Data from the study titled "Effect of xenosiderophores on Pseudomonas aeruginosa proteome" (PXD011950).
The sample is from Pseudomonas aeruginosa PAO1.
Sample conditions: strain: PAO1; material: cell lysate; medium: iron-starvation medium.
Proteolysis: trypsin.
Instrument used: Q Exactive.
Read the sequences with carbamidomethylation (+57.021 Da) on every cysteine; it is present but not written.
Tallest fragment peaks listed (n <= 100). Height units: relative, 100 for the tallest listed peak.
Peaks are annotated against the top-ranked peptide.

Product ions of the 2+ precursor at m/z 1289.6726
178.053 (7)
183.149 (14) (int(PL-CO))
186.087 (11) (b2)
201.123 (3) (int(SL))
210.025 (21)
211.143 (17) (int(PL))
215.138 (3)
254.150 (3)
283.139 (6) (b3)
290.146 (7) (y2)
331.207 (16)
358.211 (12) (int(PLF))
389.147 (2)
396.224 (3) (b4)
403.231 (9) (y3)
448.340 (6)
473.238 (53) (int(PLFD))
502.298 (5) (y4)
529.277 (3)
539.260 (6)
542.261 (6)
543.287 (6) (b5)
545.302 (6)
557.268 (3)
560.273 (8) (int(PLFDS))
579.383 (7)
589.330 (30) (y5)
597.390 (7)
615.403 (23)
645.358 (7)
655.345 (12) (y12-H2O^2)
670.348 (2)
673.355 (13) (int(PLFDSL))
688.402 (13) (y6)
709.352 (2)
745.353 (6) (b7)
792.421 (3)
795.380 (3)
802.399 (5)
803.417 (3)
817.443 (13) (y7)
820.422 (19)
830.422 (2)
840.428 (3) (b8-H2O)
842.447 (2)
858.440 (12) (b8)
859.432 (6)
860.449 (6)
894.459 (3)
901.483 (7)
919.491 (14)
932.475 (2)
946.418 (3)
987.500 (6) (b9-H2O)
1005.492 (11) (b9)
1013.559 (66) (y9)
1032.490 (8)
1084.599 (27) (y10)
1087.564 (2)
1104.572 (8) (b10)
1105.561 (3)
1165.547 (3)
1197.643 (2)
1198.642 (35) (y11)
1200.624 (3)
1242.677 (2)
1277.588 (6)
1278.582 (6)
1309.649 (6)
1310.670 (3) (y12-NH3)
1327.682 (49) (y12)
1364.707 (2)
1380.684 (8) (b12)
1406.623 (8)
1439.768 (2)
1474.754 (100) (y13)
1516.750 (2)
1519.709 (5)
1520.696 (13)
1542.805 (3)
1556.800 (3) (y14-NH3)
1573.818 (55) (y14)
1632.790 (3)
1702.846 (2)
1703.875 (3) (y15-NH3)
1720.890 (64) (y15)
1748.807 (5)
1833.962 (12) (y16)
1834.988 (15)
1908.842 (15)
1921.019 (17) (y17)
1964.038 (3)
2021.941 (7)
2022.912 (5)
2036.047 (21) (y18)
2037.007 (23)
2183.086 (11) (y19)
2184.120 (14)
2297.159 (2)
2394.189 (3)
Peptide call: GQPLFDSLFVFENAPVEVSVLDR (probable)
Mods: none
Molecular formula: C119H180N28O36
Backbone bonds with an ion: 19 of 22
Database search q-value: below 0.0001
Organism: Pseudomonas aeruginosa